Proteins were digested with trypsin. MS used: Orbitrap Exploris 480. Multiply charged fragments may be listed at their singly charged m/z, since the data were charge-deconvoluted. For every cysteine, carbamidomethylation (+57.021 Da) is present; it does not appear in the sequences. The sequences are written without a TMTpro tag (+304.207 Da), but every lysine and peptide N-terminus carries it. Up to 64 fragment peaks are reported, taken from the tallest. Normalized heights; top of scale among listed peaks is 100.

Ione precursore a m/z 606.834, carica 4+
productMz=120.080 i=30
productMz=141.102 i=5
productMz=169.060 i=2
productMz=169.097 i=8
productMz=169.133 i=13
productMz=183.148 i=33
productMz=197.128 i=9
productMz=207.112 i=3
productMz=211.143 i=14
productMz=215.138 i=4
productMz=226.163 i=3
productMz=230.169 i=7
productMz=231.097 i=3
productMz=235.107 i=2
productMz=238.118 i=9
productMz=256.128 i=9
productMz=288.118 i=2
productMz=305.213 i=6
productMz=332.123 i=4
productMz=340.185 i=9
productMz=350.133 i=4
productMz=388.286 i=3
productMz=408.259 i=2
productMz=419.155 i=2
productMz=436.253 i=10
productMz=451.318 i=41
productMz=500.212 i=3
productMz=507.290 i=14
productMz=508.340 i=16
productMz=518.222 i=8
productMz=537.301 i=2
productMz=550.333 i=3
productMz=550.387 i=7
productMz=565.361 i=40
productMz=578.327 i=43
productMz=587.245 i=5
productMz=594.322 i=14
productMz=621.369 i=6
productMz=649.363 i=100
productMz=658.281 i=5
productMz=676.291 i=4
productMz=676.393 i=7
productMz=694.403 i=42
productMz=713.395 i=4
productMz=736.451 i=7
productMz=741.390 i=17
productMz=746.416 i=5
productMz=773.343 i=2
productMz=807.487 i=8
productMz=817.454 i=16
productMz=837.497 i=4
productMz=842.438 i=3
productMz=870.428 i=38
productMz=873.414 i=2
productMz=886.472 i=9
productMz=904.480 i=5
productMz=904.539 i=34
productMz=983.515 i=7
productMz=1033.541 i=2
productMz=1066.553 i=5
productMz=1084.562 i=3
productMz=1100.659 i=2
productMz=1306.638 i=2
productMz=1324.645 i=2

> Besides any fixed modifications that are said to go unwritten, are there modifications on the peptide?
No modifications to list.

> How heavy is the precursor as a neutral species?
Take the m/z, subtract 1.00728, multiply what remains by 4, and you get 2423.307 Da.

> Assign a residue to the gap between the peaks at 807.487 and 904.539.
The gap amounts to 97.052; the matching residue is proline (P) at residue mass 97.053.

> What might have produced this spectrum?
  MAAAPASFDSAPVPIEGGK [confident]

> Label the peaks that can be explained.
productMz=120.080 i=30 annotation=F immonium
productMz=141.102 i=5 annotation=int AP-CO
productMz=169.060 i=2 annotation=?
productMz=169.097 i=8 annotation=int AP
productMz=169.133 i=13 annotation=int PV-CO
productMz=183.148 i=33 annotation=int PI-CO
productMz=197.128 i=9 annotation=int PV
productMz=207.112 i=3 annotation=int SF-CO
productMz=211.143 i=14 annotation=int PI
productMz=215.138 i=4 annotation=?
productMz=226.163 i=3 annotation=y1²⁺
productMz=230.169 i=7 annotation=?
productMz=231.097 i=3 annotation=?
productMz=235.107 i=2 annotation=int SF
productMz=238.118 i=9 annotation=int PAS-H2O
productMz=256.128 i=9 annotation=int PAS
productMz=288.118 i=2 annotation=?
productMz=305.213 i=6 annotation=whole tag
productMz=332.123 i=4 annotation=int SFD-H2O
productMz=340.185 i=9 annotation=int PIE
productMz=350.133 i=4 annotation=int SFD
productMz=388.286 i=3 annotation=?
productMz=408.259 i=2 annotation=a1
productMz=419.155 i=2 annotation=?
productMz=436.253 i=10 annotation=b1
productMz=451.318 i=41 annotation=y1
productMz=500.212 i=3 annotation=?
productMz=507.290 i=14 annotation=b2
productMz=508.340 i=16 annotation=y2
productMz=518.222 i=8 annotation=int PASFD
productMz=537.301 i=2 annotation=?
productMz=550.333 i=3 annotation=a3
productMz=550.387 i=7 annotation=?
productMz=565.361 i=40 annotation=y3
productMz=578.327 i=43 annotation=b3
productMz=587.245 i=5 annotation=?
productMz=594.322 i=14 annotation=?
productMz=621.369 i=6 annotation=a4
productMz=649.363 i=100 annotation=b4
productMz=658.281 i=5 annotation=?
productMz=676.291 i=4 annotation=?
productMz=676.393 i=7 annotation=y4-H2O
productMz=694.403 i=42 annotation=y4
productMz=713.395 i=4 annotation=?
productMz=736.451 i=7 annotation=?
productMz=741.390 i=17 annotation=?
productMz=746.416 i=5 annotation=b5
productMz=773.343 i=2 annotation=?
productMz=807.487 i=8 annotation=y5
productMz=817.454 i=16 annotation=b6
productMz=837.497 i=4 annotation=?
productMz=842.438 i=3 annotation=?
productMz=870.428 i=38 annotation=?
productMz=873.414 i=2 annotation=?
productMz=886.472 i=9 annotation=b7-H2O
productMz=904.480 i=5 annotation=b7
productMz=904.539 i=34 annotation=y6
productMz=983.515 i=7 annotation=?
productMz=1033.541 i=2 annotation=b8-H2O
productMz=1066.553 i=5 annotation=?
productMz=1084.562 i=3 annotation=?
productMz=1100.659 i=2 annotation=y8
productMz=1306.638 i=2 annotation=b11-H2O
productMz=1324.645 i=2 annotation=b11

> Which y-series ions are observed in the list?
y1, y2, y3, y4, y5, y6 and y8.

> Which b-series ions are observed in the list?
b1, b2, b3, b4, b5, b6, b7 and b11.

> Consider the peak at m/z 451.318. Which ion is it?
m/z 451.318 is y1: the last residue (K), charge 1+.